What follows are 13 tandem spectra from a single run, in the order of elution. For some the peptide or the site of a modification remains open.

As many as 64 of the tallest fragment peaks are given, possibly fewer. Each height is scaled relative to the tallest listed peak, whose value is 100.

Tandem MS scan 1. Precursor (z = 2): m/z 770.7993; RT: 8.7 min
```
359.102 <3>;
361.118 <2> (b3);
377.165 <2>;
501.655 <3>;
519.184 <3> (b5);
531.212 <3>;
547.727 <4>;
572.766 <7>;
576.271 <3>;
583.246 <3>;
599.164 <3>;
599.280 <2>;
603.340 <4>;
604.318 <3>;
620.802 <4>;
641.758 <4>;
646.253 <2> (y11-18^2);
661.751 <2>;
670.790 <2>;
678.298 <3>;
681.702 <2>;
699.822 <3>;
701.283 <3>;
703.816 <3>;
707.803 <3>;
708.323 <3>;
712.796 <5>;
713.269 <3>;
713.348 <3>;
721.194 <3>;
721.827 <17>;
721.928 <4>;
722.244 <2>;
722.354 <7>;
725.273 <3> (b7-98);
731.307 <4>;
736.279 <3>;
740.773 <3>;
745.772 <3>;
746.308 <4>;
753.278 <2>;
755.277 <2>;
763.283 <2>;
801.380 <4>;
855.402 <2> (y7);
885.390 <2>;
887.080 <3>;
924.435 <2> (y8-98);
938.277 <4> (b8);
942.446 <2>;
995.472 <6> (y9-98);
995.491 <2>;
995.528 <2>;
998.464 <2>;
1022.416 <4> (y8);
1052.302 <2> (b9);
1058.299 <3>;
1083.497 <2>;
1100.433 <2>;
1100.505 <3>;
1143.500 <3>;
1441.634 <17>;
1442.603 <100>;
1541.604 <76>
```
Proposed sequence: AC[+57.0215]ESAS[+79.9663]HDNQSVR (0.85)

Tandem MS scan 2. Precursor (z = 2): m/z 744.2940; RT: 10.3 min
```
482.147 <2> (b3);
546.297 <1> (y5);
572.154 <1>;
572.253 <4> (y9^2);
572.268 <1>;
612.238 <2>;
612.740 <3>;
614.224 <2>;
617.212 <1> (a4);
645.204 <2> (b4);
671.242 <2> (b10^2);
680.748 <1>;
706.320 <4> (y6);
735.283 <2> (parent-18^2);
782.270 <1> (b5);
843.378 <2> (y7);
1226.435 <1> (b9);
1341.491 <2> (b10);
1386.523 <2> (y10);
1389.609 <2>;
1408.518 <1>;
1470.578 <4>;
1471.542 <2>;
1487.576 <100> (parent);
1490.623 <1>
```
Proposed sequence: TY[+79.9663]HYHC[+57.0215]GVQDK (0.95)

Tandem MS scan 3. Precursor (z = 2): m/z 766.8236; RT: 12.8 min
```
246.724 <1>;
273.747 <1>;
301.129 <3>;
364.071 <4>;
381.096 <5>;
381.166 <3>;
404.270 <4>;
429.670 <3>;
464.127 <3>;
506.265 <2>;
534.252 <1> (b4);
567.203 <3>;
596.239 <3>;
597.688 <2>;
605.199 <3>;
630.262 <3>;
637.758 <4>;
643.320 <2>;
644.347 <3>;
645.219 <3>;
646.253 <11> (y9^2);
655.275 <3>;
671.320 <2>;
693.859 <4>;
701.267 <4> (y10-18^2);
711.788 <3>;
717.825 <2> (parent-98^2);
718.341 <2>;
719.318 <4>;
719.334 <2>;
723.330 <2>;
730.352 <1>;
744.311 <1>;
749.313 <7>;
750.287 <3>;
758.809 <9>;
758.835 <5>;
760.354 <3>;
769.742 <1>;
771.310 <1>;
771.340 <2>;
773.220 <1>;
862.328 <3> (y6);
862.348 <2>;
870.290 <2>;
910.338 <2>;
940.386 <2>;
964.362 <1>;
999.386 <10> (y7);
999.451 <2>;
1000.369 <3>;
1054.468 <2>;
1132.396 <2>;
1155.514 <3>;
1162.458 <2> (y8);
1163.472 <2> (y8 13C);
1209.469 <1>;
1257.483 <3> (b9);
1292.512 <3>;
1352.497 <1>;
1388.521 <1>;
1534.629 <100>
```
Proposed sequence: LQEYHSQY[+79.9663]QEK (0.75); alternatively LQEYHS[+79.9663]QYQEK (0.15)

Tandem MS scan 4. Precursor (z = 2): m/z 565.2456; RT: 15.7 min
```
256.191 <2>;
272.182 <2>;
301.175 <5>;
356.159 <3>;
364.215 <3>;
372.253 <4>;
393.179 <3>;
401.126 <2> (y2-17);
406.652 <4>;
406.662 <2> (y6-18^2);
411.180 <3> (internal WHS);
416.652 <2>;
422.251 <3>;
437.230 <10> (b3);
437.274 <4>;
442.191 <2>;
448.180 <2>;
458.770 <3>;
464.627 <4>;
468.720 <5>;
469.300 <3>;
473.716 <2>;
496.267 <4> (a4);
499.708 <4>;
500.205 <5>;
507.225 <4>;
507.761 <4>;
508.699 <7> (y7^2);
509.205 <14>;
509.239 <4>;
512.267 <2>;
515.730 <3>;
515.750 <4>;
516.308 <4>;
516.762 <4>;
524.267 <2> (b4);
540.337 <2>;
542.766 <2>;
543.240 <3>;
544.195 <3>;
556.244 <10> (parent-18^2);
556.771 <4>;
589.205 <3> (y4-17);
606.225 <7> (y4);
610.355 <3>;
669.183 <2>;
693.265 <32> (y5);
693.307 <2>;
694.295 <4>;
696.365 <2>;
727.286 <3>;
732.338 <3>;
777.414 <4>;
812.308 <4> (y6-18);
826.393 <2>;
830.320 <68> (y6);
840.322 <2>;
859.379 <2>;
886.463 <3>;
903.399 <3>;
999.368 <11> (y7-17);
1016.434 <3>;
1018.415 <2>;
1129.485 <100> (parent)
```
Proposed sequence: IWHSSTY[+79.9663]R (0.99)

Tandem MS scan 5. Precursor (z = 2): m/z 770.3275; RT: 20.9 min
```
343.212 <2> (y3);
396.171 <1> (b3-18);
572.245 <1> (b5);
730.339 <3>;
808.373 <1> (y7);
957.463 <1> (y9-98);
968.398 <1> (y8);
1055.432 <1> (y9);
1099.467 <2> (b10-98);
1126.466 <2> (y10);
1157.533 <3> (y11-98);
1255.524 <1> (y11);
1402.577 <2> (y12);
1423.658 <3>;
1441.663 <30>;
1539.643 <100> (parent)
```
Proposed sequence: HFEASC[+57.0215]GQLS[+79.9663]PAR (0.90)

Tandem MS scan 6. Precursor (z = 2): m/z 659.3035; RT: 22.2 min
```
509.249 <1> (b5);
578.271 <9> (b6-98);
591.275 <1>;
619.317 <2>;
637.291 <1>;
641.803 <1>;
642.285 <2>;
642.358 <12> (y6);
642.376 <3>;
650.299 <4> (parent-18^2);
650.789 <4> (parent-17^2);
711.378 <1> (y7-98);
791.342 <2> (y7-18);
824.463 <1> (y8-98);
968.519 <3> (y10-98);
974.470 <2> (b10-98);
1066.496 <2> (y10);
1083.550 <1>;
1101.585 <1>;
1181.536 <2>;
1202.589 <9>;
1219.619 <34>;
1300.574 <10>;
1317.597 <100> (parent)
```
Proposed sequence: HNGSLS[+79.9663]PGLEAR (0.90)

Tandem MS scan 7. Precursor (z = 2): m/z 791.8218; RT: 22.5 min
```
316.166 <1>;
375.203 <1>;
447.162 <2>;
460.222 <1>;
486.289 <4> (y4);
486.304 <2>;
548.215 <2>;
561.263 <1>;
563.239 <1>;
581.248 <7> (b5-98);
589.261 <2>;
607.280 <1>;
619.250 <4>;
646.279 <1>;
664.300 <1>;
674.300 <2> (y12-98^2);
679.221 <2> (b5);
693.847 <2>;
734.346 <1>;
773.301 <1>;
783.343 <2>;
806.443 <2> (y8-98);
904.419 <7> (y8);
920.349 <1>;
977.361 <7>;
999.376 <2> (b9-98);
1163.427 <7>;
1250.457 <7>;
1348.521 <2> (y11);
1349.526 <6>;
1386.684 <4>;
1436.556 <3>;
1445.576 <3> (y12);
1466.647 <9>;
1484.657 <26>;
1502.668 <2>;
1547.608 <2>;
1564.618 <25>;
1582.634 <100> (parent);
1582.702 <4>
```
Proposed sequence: HPNYS[+79.9663]PPGS[+79.9663]PIEK (0.90)

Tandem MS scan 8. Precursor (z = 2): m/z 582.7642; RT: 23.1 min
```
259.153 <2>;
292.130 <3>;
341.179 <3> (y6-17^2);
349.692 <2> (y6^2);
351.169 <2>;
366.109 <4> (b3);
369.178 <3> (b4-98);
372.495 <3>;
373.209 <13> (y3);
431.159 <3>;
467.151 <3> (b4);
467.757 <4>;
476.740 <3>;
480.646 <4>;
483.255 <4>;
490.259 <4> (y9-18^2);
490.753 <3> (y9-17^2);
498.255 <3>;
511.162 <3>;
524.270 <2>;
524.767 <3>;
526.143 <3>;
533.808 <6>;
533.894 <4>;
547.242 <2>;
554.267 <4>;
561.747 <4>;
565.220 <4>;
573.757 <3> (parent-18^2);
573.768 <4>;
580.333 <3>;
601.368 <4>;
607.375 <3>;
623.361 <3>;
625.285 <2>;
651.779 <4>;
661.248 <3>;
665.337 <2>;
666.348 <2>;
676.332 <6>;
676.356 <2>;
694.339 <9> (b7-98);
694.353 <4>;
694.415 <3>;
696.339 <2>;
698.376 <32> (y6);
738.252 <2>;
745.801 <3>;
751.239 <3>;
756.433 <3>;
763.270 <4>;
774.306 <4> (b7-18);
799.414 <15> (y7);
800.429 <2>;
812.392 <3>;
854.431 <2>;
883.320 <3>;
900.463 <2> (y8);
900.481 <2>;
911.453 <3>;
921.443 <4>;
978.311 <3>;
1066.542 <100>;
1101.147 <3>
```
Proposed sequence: S[+79.9663]PTTPIDPEK (0.80); alternatively SPT[+79.9663]TPIDPEK (0.10)

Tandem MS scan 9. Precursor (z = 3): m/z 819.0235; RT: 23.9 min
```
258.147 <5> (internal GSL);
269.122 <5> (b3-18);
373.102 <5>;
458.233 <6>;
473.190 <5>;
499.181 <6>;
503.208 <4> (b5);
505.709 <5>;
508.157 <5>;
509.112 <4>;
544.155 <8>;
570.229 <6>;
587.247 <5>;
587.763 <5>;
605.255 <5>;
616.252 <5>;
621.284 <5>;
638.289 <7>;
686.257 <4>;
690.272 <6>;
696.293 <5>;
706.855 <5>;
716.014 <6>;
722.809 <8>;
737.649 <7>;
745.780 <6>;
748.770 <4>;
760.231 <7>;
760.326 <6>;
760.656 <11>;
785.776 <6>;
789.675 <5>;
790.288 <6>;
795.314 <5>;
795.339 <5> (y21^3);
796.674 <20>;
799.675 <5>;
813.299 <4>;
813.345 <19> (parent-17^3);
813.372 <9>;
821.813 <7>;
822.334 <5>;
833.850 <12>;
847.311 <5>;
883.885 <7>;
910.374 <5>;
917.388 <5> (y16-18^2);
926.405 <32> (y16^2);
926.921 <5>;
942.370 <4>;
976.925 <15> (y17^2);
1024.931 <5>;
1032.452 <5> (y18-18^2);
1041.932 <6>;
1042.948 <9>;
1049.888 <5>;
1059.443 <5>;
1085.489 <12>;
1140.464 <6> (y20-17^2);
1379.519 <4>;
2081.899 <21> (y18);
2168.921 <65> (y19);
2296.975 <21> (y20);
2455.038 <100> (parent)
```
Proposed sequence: ASQSETSVC[+57.0215]SGSLDGVEY[+79.9663]SQRK (0.40); alternatively ASQSETSVC[+57.0215]SGSLDGVEYS[+79.9663]QRK (0.10); alternatively ASQSETSVC[+57.0215]SGS[+79.9663]LDGVEYSQRK (0.05)

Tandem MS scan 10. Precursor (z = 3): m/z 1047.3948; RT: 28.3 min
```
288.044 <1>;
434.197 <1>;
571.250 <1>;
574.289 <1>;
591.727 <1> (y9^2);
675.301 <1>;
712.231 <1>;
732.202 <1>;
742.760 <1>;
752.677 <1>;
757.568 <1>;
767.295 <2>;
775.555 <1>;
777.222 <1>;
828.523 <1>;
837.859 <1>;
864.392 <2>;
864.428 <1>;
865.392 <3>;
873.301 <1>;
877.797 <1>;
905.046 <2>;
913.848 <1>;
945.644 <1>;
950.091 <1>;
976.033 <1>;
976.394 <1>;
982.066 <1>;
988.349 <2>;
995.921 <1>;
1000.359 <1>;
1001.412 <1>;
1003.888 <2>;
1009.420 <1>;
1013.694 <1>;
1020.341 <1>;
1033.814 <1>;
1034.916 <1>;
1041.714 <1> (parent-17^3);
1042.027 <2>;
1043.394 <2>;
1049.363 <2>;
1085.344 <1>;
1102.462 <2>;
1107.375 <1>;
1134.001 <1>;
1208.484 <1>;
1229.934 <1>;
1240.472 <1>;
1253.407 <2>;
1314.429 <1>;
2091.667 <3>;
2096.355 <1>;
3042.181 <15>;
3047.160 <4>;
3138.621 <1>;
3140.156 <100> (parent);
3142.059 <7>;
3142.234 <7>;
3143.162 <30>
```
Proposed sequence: S[+79.9663]QSDLDDQHDYDSVASDEDT[+79.9663]DQEPLR (0.10); alternatively SQS[+79.9663]DLDDQHDYDSVASDEDT[+79.9663]DQEPLR (0.10); alternatively S[+79.9663]QSDLDDQHDYDSVAS[+79.9663]DEDTDQEPLR (0.05); alternatively SQS[+79.9663]DLDDQHDYDSVAS[+79.9663]DEDTDQEPLR (0.05)

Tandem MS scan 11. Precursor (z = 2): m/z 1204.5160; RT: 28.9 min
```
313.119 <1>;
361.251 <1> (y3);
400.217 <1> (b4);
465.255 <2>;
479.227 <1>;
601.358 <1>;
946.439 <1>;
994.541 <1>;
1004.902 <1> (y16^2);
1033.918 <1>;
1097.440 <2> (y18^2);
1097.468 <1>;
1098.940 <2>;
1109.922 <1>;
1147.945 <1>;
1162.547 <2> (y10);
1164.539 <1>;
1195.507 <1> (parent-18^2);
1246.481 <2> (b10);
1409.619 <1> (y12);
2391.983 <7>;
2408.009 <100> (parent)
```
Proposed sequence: TIQGNIEY[+79.9663]SC[+57.0215]PATNEC[+57.0215]EITK (0.85)

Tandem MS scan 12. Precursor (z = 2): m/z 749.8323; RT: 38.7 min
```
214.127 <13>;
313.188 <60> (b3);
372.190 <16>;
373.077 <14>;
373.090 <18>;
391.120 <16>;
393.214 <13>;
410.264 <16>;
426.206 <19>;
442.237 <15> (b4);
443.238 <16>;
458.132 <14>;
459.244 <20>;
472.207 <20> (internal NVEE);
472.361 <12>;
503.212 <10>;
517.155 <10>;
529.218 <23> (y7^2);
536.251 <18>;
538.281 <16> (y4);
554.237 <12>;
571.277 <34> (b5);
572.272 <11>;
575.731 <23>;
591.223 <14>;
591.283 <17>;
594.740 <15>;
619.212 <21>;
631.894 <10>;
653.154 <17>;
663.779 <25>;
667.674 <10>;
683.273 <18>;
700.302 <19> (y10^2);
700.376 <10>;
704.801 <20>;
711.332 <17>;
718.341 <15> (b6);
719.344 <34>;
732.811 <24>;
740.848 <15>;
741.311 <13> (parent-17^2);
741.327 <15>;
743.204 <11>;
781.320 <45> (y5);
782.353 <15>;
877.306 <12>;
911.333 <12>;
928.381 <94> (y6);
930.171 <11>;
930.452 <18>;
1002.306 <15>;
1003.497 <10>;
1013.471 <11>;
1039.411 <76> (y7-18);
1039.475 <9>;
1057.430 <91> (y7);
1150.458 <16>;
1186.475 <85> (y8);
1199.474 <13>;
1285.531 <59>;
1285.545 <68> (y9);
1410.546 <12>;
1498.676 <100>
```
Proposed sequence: VNVEEFY[+79.9663]EVYK (0.95)

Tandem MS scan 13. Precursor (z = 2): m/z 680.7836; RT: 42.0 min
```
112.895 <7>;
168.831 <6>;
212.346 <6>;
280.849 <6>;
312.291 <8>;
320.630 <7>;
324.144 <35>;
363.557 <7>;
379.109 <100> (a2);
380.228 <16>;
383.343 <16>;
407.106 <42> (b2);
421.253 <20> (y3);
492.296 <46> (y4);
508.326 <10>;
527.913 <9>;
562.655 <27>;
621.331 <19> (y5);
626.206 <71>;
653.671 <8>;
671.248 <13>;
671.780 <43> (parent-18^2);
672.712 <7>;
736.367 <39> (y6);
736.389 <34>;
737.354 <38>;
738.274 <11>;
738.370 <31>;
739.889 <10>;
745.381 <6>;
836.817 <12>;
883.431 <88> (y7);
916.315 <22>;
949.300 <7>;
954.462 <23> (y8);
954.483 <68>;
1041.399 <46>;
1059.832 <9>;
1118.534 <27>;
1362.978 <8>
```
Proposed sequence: YY[+79.9663]AFDEAFVR (0.60); alternatively Y[+79.9663]YAFDEAFVR (0.40)

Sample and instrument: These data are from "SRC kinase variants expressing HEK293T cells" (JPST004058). Organism(s): Homo sapiens. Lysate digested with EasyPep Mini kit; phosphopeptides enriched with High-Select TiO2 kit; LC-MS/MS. Sample conditions: strain: HEK293T; material: cell lysate; extract: TiO2 phosphopeptide enrichment. Protease: trypsin.